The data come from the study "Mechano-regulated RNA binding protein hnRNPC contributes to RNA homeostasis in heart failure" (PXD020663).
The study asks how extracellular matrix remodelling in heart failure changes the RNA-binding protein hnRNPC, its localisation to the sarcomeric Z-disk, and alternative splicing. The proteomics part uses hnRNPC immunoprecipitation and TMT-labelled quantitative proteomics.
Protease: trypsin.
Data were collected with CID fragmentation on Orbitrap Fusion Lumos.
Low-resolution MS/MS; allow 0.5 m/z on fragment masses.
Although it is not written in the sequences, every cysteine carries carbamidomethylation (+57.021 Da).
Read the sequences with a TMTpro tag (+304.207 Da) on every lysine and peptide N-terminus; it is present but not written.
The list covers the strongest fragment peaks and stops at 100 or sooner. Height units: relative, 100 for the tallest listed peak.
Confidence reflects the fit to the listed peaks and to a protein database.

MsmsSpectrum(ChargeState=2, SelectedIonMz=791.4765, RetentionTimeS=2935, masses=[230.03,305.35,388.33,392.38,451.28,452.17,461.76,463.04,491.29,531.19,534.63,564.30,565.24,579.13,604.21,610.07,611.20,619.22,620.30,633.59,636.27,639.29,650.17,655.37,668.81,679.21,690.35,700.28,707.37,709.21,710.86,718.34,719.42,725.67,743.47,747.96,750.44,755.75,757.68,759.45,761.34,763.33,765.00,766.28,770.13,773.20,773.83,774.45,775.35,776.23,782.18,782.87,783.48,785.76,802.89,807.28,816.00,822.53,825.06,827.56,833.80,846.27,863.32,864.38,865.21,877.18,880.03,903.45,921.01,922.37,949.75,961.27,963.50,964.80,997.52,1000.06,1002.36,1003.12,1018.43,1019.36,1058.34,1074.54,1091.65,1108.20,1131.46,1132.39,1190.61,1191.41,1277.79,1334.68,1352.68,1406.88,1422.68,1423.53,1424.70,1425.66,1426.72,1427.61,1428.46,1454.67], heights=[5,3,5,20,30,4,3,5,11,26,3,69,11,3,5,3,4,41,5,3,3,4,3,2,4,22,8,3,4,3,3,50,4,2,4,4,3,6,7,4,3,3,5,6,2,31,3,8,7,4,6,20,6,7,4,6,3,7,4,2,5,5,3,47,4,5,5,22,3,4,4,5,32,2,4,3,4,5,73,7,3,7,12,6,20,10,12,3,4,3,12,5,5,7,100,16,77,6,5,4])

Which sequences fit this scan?
SVQVGQDLK, probability 99%

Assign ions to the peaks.
451.28 → y1
452.17 → y1 M+1
491.29 → b2
564.30 → y2
565.24 → y2 M+1
619.22 → b3
620.30 → b3 M+1
679.21 → y3
690.35 → a4
700.28 → b4-H2O
718.34 → b4
719.42 → b4 M+1
864.38 → y5
865.21 → y5 M+1
903.45 → b6
963.50 → y6
1018.43 → b7
1019.36 → b7 M+1
1074.54 → y7-NH3
1091.65 → y7
1131.46 → b8
1132.39 → b8 M+1
1190.61 → y8
1191.41 → y8 M+1

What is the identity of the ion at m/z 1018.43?
m/z 1018.43 is labelled b7, which refers to the first 7 residues (SVQVGQD), charge 1+.

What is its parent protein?
Titin (TTN, Q8WZ42), residues 24167 to 24175.

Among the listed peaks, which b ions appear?
b2, b3, b4, b6, b7 and b8.